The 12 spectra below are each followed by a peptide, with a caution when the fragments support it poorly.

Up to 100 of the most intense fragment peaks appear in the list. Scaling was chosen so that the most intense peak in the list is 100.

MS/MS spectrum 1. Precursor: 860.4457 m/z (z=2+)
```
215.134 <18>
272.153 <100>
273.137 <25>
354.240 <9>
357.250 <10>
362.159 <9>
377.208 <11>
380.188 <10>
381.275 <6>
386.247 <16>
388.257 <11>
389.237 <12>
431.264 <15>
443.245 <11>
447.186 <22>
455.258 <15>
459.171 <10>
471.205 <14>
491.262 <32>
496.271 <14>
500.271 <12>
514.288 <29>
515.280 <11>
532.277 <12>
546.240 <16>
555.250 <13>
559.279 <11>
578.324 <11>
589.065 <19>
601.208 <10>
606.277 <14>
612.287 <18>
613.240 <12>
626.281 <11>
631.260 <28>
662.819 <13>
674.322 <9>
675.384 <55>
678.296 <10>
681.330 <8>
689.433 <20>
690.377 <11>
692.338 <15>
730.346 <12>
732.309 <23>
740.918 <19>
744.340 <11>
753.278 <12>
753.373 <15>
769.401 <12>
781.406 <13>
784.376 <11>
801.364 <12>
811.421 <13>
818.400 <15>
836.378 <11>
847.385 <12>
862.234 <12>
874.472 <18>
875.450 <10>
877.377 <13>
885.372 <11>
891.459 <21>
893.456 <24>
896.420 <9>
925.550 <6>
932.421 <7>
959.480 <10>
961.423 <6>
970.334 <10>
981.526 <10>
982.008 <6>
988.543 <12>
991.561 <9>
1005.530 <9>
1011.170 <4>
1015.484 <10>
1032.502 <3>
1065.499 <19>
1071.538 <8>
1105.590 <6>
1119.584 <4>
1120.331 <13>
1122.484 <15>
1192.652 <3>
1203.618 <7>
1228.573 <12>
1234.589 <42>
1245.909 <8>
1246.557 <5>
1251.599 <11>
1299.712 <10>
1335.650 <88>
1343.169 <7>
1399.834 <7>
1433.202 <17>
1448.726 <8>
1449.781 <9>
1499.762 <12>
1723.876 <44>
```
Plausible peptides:
- SALITDDLTDAILC(cam)AK (almost certain)
Theoretical neutral mass: 1718.8761 Da; Share of listed intensity explained: 18%; Bond coverage: 8 of 15; Protein: Lysozyme-like protein 1 (Lyzl1, Q9CPX3); Residues: 99-114; Observed mass: 1718.877 Da
Fragment assignments:
491.262  y4+
675.384  y6+
781.406  y14++
811.421  b8-H2O+
891.459  y8+
1119.584  y10+
1234.589  y11+
1335.650  y12+
1448.726  y13+

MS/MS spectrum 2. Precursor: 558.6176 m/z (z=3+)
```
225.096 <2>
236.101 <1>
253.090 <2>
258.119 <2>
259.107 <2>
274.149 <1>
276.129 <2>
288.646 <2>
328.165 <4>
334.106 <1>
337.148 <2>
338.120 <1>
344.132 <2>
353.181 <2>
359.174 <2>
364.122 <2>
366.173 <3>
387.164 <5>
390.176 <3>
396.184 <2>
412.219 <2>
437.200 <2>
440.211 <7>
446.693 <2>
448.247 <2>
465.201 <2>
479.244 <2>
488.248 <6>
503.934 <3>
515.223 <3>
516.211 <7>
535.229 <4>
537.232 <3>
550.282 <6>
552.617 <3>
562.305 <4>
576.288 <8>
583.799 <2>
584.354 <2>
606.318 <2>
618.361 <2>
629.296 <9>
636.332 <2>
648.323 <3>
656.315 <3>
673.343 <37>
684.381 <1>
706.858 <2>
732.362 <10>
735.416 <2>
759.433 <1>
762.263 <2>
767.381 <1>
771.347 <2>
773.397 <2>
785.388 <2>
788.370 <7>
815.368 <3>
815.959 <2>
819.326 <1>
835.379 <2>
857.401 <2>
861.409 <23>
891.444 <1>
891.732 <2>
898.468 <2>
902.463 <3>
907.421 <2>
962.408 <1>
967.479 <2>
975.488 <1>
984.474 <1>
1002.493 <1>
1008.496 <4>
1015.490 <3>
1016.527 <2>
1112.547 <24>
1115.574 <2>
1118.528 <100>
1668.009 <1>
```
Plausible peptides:
- N(deam)HLPVPNLDPHTYR (almost certain)
Theoretical neutral mass: 1672.8322 Da; Share of listed intensity explained: 30%; Bond coverage: 9 of 13; Protein: Sulfite oxidase, mitochondrial (Suox, Q8R086); Residues: 219-232; Observed mass: 1672.831 Da
Fragment assignments:
225.096  a2+
253.090  b2+
288.646  y4++
328.165  y5-H2O++
366.173  b3+
440.211  int PNLD
552.617  precursor-H2O+++
562.305  b5+
576.288  y4+
606.318  y10++
636.332  int PVPNLD
656.315  y5-NH3+
673.343  y5+
771.347  y6-NH3+
773.397  b7+
788.370  y6+
984.474  b9-NH3+
1015.490  y8+
1112.547  y9+

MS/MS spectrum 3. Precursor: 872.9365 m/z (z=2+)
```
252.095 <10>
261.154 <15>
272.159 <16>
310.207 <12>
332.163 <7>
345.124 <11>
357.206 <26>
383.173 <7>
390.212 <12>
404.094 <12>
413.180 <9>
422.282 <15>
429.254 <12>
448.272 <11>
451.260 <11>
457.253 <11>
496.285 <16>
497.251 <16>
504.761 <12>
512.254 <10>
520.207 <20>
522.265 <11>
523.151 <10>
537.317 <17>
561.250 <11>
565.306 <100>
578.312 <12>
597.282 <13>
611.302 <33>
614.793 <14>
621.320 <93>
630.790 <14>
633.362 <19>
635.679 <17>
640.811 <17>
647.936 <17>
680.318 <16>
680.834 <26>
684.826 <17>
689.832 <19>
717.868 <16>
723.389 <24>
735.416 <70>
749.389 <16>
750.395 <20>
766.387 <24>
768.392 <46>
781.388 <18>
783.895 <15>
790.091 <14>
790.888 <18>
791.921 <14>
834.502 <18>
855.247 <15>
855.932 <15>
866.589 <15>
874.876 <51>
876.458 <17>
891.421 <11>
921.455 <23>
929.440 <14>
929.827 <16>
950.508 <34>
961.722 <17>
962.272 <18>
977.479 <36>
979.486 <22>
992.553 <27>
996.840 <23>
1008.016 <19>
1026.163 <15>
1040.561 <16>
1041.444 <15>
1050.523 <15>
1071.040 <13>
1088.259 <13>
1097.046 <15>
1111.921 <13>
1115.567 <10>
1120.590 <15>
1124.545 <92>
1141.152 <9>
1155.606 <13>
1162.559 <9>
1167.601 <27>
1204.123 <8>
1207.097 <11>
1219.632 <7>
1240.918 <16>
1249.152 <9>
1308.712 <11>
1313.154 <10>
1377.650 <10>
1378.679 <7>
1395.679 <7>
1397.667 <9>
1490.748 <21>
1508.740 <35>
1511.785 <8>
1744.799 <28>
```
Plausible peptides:
- DRPPVPWEFPSSLAF (highly likely)
Theoretical neutral mass: 1743.8621 Da; Share of listed intensity explained: 26%; Bond coverage: 5 of 14; Protein: Dynein axonemal heavy chain 17 (Dnah17, Q69Z23); Residues: 397-411; Observed mass: 1743.858 Da
Fragment assignments:
272.159  int SLA
413.180  int PWE
565.306  b5+
611.302  b10++
621.320  y6+
768.392  y7+
781.388  b14-H2O++
977.479  b8+
1124.545  b9+
1162.559  y10-H2O+
1377.650  b12-H2O+
1508.740  b13+

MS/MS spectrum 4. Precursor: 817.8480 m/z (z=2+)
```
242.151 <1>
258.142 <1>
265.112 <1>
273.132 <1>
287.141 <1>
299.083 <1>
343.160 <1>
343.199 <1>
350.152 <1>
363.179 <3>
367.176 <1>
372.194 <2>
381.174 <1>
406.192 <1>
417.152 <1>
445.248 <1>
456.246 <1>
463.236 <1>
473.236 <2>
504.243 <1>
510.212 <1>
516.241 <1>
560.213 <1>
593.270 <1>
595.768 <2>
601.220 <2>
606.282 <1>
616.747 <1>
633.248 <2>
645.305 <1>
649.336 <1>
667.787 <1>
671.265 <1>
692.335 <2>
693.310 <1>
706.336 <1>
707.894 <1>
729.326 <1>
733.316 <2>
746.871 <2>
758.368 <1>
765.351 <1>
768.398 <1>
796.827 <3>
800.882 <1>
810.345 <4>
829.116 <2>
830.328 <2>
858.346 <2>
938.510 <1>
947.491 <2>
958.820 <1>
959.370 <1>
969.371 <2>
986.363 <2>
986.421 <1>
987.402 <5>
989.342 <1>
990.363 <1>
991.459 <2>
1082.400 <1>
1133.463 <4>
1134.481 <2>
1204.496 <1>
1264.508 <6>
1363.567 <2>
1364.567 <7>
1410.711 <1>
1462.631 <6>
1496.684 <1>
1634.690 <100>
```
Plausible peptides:
- GDVVMFEEATEEEK with a sodium ion in place of a proton (+21.982 Da) (unlocalised) (about even)
Observed mass: 1633.681 Da
Fragment assignments:
258.142  y2-H2O+
706.336  y6+
969.371  y8-NH3+
1133.463  y9+
1264.508  y10+
1363.567  y11+
1462.631  y12+
1634.690  precursor+

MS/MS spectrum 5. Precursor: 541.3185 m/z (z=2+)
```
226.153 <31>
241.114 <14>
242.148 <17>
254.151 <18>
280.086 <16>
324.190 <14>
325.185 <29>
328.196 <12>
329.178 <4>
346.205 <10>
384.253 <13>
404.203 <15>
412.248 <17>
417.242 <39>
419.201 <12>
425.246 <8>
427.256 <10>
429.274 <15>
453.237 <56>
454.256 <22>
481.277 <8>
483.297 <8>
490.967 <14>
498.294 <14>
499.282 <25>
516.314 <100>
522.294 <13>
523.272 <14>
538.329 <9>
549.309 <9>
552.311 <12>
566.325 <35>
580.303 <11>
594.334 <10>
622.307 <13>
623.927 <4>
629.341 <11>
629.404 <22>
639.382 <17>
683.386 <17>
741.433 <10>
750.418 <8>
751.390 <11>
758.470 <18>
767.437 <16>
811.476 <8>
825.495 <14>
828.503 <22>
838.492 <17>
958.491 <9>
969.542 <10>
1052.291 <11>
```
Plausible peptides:
- (+26)-INAQIVAQAK (highly likely)
Theoretical neutral mass: 1080.6291 Da; Share of listed intensity explained: 51%; Bond coverage: 6 of 9; Protein: Phosphoglycerate kinase 2 (Pgk2, P09041); Residues: 323-332; Observed mass: 1080.622 Da
Fragment assignments:
226.153  a2+
242.148  int QI
254.151  b2+
325.185  b3+
328.196  y3-H2O+
329.178  y3-NH3+
346.205  y3+
417.242  y4+
425.246  a4+
453.237  b4+
499.282  y5-NH3+
516.314  y5+
538.329  a5+
549.309  b5-NH3+
566.325  b5+
629.404  y6+
811.476  y8-NH3+
828.503  y8+

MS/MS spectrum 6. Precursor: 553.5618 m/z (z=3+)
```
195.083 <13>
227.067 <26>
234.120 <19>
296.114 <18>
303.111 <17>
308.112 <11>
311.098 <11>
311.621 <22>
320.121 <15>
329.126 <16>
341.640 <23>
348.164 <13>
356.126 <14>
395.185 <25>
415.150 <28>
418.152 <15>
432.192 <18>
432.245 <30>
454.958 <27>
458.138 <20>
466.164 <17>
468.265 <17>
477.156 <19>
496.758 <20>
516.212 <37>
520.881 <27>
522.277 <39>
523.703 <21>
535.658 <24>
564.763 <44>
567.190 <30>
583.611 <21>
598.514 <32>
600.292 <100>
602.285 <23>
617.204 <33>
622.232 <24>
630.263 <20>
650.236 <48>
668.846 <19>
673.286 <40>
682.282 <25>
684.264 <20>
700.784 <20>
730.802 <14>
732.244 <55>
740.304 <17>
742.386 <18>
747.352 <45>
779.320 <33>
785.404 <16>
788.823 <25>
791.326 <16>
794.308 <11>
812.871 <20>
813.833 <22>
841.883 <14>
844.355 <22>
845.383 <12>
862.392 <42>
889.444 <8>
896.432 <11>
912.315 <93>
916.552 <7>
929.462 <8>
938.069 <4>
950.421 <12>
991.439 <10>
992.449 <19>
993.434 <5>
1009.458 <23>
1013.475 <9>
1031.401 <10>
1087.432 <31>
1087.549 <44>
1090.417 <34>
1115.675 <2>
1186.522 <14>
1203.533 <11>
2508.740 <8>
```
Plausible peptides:
- TPD(-h2o)C(cam)GHFDFPAC(cam)PR (highly likely)
Theoretical neutral mass: 1657.6766 Da; Share of listed intensity explained: 31%; Bond coverage: 8 of 13; Protein: Serine protease inhibitor Kazal-type 2 (Spink2, Q8BMY7); Residues: 35-48; Observed mass: 1657.664 Da
Fragment assignments:
329.126  int PAC(cam)
564.763  y9-H2O++
600.292  y5+
650.236  b6+
673.286  y11-H2O++
682.282  y11++
730.802  y12++
747.352  y6+
779.320  y13++
862.392  y7+
912.315  b8+
991.439  y8-H2O+
992.449  y8-NH3+
1009.458  y8+
1186.522  y10-NH3+
1203.533  y10+

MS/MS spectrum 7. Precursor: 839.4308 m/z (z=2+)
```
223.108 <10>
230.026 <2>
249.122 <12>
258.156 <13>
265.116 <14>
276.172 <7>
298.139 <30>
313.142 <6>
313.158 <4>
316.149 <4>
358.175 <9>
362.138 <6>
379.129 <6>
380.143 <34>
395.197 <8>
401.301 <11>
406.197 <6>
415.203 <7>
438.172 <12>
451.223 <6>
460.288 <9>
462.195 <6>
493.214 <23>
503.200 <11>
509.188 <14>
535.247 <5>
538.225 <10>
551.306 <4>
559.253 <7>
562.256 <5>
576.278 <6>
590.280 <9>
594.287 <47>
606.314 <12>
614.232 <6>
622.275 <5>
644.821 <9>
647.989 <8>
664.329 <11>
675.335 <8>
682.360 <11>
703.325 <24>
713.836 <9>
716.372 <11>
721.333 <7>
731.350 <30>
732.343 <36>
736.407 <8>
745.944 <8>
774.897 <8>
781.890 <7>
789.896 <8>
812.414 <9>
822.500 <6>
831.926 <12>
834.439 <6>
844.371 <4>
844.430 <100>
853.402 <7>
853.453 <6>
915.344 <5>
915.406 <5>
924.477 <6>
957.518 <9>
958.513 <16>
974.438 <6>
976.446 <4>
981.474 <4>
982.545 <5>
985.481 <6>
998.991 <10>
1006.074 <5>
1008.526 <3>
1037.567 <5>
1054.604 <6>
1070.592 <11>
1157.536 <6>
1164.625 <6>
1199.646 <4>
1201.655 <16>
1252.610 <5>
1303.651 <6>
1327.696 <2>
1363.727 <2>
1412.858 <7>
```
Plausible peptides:
- VESYELILHEGNFK (almost certain)
Theoretical neutral mass: 1676.8410 Da; Share of listed intensity explained: 42%; Bond coverage: 8 of 13; Protein: Mucin-2 (Muc5b, E9Q5I3); Residues: 964-977; Observed mass: 1676.847 Da
Fragment assignments:
276.172  y2-H2O+
298.139  b3-H2O+
316.149  b3+
362.138  int ESY-H2O
380.143  int ESY
406.197  int YEL
438.172  int HEGN
509.188  int ESYE
576.278  y5-H2O+
594.287  y5+
703.325  b6-H2O+
716.372  y12-H2O++
721.333  b6+
731.350  y6+
789.896  y13++
834.439  b7+
844.430  y7+
957.518  y8+
1070.592  y9+
1199.646  y10+
1252.610  b11-H2O+

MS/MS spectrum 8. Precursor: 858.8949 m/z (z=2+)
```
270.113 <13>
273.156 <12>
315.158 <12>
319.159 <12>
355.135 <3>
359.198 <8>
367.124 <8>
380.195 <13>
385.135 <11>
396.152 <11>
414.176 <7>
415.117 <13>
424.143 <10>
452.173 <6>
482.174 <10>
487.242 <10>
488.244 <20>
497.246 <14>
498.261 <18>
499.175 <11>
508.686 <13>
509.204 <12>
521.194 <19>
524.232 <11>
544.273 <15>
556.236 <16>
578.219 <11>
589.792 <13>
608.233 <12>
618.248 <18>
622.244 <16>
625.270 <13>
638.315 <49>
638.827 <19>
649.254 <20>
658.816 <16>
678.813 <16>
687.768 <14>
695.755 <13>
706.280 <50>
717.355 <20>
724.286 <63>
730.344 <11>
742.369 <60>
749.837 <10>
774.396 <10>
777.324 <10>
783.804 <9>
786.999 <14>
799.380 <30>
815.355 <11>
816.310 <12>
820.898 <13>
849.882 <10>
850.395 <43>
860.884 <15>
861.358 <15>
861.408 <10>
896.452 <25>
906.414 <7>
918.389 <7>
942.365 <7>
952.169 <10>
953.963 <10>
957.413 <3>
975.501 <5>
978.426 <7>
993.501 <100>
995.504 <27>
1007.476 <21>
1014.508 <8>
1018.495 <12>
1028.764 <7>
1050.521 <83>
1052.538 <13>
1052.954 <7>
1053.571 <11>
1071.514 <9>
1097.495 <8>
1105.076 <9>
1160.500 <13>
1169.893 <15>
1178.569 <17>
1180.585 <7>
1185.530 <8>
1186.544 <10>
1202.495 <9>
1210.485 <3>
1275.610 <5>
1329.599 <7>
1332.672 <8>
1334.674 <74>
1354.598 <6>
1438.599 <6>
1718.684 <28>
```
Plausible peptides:
- N(-nh3)GETGPQGPPGPTGPAGDK (more likely than not)
Observed mass: 1715.775 Da
Fragment assignments:
319.159  y3+
367.124  b4-H2O+
385.135  b4+
424.143  b5-H2O+
487.242  y5+
488.244  y11-H2O++
497.246  y11++
521.194  b6-H2O+
544.273  y6+
589.792  y13++
638.315  y14++
649.254  b7-H2O+
706.280  b8-H2O+
717.355  y16++
724.286  b8+
742.369  y8+
799.380  y9+
849.882  precursor-H2O++
850.395  precursor-NH3++
896.452  y10+
918.389  b10+
957.413  b11-H2O+
975.501  y11-H2O+
993.501  y11+
1050.521  y12+
1178.569  y13+
1275.610  y14+
1332.672  y15+
1438.599  b17-NH3+

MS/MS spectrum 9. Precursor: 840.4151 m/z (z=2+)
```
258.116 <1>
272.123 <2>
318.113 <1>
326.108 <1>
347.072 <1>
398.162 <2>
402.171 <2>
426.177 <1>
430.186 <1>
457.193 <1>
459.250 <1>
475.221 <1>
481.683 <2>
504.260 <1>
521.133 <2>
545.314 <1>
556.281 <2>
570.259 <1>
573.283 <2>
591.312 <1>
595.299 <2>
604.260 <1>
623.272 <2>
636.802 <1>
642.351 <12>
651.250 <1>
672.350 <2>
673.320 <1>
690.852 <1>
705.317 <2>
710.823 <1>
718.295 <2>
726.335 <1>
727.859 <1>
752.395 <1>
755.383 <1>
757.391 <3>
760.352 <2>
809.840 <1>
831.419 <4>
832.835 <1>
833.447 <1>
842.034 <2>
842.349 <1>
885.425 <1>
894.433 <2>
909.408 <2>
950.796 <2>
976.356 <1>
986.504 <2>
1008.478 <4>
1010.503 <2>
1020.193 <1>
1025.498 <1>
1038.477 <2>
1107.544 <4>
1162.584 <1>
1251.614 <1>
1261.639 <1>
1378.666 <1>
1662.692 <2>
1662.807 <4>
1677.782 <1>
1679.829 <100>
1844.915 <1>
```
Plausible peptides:
- TSIGDVVNHDPVVGDR (highly likely)
Theoretical neutral mass: 1678.8275 Da; Share of listed intensity explained: 61%; Bond coverage: 5 of 15; Protein: Glycogen phosphorylase, brain form (Pygb, Q8CI94); Residues: 625-640; Observed mass: 1678.816 Da
Fragment assignments:
573.283  b6+
595.299  y11-NH3++
642.351  y6+
672.350  b7+
894.433  y8+
1008.478  y9+
1038.477  b10+
1107.544  y10+
1378.666  y13+
1679.829  precursor+

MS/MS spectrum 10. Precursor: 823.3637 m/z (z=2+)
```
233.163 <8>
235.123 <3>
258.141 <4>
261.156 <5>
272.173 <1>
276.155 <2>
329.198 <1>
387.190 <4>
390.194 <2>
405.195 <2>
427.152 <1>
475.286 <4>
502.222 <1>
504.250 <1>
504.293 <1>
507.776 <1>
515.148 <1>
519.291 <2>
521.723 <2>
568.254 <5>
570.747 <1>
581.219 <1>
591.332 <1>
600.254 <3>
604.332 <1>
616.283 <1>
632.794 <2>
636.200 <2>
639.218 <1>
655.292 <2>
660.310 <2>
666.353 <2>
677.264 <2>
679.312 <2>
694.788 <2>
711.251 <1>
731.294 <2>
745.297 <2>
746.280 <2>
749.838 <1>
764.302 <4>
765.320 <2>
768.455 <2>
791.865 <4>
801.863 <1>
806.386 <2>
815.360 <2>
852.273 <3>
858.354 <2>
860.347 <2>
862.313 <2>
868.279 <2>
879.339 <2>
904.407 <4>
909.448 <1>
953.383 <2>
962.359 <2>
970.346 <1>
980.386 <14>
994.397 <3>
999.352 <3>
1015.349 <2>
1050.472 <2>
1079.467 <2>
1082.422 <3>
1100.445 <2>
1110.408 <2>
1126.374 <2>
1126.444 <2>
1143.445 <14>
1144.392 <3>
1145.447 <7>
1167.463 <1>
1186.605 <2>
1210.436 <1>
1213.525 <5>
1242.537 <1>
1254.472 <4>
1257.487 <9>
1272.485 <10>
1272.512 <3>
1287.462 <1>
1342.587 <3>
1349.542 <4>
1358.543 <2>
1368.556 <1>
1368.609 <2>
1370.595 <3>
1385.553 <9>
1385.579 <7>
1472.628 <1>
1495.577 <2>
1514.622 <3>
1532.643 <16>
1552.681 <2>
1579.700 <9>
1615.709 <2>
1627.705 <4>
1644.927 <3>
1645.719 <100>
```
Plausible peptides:
- LFLEYTDSSYEEK and a sodium ion in place of a proton (+21.982 Da), position not fixed by the fragments (highly likely)
Protein: Glutathione S-transferase Mu 7 (Gstm7, Q80W21); Residues: 19-31; Observed mass: 1644.713 Da
Fragment assignments:
233.163  a2+
258.141  y2-H2O+
261.156  b2+
276.155  y2+
387.190  y3-H2O+
405.195  y3+
568.254  y4+
655.292  y5+
666.353  b5+
862.313  y7-NH3+
879.339  y7+
904.407  b7+
962.359  y8-H2O+
980.386  y8+
1143.445  y9+
1254.472  y10-H2O+
1272.485  y10+
1342.587  a11+
1368.556  y11-NH3+
1370.595  b11+
1385.579  y11+
1514.622  y12-H2O+
1532.643  y12+
1645.719  precursor+

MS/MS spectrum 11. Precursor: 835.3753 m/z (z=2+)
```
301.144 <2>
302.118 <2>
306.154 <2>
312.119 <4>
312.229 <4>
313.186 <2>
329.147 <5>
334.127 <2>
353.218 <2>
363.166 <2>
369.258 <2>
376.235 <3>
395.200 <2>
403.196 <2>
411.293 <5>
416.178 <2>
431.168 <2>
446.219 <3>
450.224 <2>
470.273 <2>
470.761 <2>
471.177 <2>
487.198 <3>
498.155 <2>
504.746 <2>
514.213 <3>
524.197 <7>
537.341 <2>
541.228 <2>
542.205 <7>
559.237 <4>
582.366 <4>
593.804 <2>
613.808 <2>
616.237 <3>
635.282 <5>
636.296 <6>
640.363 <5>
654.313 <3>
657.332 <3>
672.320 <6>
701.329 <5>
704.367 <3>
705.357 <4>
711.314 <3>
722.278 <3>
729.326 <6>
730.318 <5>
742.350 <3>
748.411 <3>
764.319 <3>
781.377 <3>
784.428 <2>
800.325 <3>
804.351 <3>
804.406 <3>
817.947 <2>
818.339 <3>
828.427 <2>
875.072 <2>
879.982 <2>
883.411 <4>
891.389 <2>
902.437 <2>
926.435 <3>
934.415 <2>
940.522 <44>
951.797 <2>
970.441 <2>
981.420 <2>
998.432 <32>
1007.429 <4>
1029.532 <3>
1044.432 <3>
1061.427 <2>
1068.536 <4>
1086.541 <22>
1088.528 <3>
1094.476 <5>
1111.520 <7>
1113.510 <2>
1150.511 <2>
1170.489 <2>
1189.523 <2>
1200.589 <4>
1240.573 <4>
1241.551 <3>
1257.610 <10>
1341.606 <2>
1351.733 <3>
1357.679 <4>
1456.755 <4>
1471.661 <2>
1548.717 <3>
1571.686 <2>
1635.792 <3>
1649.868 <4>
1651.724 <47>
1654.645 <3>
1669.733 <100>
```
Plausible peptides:
- QAETELFAEAEEM(ox)R (about even)
Observed mass: 1668.736 Da
Fragment assignments:
312.119  b3-NH3+
329.147  b3+
541.228  b5-H2O+
542.205  b5-NH3+
559.237  b5+
654.313  b6-H2O+
672.320  b6+
981.420  y8-NH3+
998.432  y8+
1094.476  y9-NH3+
1111.520  y9+
1240.573  y10+
1341.606  y11+

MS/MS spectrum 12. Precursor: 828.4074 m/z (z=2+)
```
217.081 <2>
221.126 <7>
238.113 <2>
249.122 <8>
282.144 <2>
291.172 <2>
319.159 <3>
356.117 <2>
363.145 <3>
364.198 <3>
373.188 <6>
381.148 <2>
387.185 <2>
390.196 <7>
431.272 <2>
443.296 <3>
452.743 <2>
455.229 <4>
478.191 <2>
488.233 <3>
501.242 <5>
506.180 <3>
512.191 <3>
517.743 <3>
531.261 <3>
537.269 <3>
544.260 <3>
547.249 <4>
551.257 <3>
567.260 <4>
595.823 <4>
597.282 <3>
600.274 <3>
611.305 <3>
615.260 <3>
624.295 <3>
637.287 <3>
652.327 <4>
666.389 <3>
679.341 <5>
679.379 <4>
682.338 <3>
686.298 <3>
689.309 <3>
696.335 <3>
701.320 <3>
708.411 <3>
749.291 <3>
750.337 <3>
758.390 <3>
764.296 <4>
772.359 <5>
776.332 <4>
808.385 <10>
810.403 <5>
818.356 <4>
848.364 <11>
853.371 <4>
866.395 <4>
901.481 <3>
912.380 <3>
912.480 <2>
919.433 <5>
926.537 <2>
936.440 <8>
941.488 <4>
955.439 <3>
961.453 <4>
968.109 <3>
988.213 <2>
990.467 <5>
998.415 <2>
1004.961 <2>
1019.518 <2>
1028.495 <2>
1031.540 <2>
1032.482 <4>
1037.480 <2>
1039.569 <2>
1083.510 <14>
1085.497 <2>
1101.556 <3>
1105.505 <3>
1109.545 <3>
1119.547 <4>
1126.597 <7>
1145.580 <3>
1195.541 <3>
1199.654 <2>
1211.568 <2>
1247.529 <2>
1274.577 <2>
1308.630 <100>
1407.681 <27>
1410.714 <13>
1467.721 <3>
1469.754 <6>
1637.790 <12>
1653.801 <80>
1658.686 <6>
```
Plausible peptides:
- TFVPQFQEAAFAN(deam)GK (highly likely)
Theoretical neutral mass: 1654.7991 Da; Share of listed intensity explained: 37%; Bond coverage: 10 of 14; Protein: BRISC and BRCA1-A complex member 2 (Babam2, Q8K3W0); Residues: 368-382; Observed mass: 1654.800 Da
Fragment assignments:
221.126  a2+
249.122  b2+
319.159  y3+
373.188  int PQF
390.196  y4+
501.242  int PQFQ
537.269  y5+
597.282  y11-H2O++
679.341  y7+
701.320  int PQFQEA
808.385  y8+
936.440  y9+
1083.510  y10+
1119.547  b10+
1211.568  y11+
1308.630  y12+
1407.681  y13+

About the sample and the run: Sample: Mus musculus. Proteins were subjected to digestion with trypsin. Mass spectrometer: timsTOF Pro. Peaks come from MaxQuant's processed lists, in which most multiply charged fragments are given as 1+.